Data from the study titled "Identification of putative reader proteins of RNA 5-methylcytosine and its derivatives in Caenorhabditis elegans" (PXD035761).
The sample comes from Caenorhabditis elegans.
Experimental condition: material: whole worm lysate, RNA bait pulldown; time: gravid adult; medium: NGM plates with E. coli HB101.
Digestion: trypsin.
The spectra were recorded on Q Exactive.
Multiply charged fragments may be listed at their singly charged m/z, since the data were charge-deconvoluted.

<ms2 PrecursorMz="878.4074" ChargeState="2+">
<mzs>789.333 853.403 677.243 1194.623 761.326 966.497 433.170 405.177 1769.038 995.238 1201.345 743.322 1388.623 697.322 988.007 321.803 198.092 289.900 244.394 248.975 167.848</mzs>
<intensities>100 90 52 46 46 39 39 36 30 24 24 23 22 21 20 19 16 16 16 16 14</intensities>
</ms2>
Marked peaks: 853.403 -> y7 | 966.497 -> y8 | 1194.623 -> y10 | 433.170 -> b4 | 677.243 -> b6 | 405.177 -> a4
Potential peptides:
1. [-17.0265]-QSAYEDLIEASQQYK, probability 90%
Chemical formula: C77H114N18O29
Theoretical neutral mass: 1754.7999 Da
Intensity explained: 43%
Bond coverage: 5 of 14
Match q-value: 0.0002
Observed mass: 1754.800 Da
Stretches of unproven order: Q1-Y4, E9-K15